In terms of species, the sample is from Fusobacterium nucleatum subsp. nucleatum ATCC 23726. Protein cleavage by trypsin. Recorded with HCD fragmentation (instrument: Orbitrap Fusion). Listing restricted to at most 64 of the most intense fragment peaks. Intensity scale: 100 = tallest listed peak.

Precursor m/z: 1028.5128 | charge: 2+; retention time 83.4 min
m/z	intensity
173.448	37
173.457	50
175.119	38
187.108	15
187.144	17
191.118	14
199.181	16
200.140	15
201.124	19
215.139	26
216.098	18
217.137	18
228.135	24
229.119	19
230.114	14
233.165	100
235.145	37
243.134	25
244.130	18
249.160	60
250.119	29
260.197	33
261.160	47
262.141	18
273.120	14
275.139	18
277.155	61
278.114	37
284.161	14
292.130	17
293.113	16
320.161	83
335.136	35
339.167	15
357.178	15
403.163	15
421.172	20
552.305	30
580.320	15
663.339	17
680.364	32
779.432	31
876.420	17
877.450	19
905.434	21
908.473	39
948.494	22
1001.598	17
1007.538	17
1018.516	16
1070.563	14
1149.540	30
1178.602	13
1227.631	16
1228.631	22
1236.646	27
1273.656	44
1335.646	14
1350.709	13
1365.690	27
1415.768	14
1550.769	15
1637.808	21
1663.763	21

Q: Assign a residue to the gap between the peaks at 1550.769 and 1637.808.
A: The residue mass of serine (S) is 87.032, which matches the gap of 87.039.

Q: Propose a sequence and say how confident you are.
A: GVYVSGQETQVEVQYELK (confidence 99%)

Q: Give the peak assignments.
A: 244.130 is internal VSG, 260.197 is y2+, 273.120 is internal SGQ, 320.161 is b3+, 339.167 is internal QVE-H2O, 357.178 is internal QVE, 403.163 is internal QYE-H2O, 421.172 is internal QYE, 552.305 is y4+, 663.339 is y5-NH3+, 680.364 is y5+, 779.432 is y6+, 908.473 is y7+, 1007.538 is y8+, 1236.646 is y10+, 1365.690 is y11+, 1550.769 is y13+, 1637.808 is y14+

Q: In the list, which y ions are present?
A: y2, y4, y5, y6, y7, y8, y10, y11, y13 and y14.

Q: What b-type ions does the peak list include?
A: b3.

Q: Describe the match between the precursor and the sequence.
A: The m/z calculates to 1028.5153, so the error is -2.4 ppm.

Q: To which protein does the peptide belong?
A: Uncharacterized protein (HMPREF0397_1010, D5RCS5), residues 28 to 45.